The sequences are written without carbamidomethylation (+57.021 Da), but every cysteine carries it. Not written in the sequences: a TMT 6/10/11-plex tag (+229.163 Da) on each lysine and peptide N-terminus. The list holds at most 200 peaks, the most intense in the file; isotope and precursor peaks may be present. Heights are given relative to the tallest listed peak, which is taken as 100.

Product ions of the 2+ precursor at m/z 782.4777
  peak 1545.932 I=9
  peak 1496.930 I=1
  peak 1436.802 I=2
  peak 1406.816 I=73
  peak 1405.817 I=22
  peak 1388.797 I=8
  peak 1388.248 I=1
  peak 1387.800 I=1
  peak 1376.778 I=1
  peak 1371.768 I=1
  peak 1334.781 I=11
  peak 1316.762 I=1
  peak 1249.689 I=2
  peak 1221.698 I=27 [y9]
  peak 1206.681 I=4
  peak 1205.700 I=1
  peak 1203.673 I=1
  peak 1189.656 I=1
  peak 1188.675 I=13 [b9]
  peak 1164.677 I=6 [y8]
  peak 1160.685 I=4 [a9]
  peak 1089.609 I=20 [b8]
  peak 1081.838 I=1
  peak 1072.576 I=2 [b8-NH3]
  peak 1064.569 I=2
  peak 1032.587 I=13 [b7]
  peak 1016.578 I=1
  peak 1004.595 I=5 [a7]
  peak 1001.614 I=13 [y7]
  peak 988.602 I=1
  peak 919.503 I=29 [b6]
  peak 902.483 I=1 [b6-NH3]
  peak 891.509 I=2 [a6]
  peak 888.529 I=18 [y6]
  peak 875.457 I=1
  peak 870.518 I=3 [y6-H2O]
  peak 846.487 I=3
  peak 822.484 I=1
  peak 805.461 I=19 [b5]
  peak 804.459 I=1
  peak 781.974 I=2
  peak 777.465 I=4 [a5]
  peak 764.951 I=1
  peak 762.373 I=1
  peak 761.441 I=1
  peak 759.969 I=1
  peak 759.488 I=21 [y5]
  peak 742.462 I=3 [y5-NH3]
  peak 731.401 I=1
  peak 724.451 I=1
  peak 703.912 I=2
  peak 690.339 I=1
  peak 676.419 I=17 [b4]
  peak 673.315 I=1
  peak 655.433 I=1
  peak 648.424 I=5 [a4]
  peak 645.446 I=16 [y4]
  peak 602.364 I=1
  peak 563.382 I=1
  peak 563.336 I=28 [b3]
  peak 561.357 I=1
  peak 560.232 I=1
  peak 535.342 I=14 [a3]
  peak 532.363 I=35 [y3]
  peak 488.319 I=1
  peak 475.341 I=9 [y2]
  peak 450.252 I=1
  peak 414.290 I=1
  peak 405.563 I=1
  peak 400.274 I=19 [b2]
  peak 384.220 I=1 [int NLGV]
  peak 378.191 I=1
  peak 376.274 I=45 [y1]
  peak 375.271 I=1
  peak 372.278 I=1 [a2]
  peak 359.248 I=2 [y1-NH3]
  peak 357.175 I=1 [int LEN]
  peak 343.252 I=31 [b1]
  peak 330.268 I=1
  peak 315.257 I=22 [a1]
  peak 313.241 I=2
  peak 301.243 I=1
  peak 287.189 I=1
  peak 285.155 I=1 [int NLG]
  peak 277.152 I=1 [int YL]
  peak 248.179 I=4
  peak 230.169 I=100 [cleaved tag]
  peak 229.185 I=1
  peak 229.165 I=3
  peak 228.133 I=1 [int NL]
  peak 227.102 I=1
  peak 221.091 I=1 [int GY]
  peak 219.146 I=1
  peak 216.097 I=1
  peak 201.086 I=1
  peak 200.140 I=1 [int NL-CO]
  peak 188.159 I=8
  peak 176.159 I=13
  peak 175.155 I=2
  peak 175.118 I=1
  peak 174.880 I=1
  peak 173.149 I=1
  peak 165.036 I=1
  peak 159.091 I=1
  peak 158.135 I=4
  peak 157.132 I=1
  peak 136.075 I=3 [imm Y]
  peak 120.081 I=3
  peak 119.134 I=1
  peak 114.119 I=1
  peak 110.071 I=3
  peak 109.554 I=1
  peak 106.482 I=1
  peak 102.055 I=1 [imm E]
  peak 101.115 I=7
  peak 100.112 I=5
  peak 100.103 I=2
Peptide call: LGYLENLGVK, 99%
Calculated monoisotopic mass: 1562.9438 Da | Mass error: -1.9 ppm | Taxon: Nematostella vectensis

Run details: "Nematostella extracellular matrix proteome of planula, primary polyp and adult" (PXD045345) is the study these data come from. Sample species: Nematostella vectensis. The sample: material: decellularized mesoglea (extracellular matrix). Proteins were subjected to digestion with trypsin. Source instrument: Q Exactive.